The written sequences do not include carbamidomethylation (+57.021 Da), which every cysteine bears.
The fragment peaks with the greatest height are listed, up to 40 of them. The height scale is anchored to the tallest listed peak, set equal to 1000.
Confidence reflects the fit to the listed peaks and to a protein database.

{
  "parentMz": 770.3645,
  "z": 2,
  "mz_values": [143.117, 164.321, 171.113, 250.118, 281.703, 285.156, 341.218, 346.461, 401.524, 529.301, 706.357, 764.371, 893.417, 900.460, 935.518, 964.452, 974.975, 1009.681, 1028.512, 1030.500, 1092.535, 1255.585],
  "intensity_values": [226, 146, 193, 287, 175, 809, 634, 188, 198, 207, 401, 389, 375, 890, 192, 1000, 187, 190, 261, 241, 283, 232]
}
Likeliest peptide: AVNYQAENTNM[+15.9949]LR [90%]
Monoisotopic mass: 1538.7147 Da
Mass error: -0.2 ppm
Explained intensity: 57%
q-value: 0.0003
Precursor neutral mass: 1538.714 Da
Residues the ladder does not order: A1-V2, Y4-Q5, N8-R13
Peak identities:
a2	143.117
b2	171.113
b3	285.156
y6	764.371
y7	893.417
y8-CH4SO	900.460
y8	964.452
y9-CH4SO	1028.512
y10	1255.585

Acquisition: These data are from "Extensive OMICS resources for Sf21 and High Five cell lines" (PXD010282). Organisms in this study: Spodoptera frugiperda and Trichoplusia ni. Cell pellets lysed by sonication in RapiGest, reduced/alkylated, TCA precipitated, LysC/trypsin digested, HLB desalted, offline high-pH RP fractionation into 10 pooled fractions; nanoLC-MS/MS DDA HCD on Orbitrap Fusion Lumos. The sample: strain: High Five; material: cells; extract: tryptic peptides, high pH reversed-phase prefractionated; method: MaxQuant Andromeda peak list, HCD FTMS. For digestion, trypsin was used. Multiply charged fragments may be listed at their singly charged m/z, since the data were charge-deconvoluted.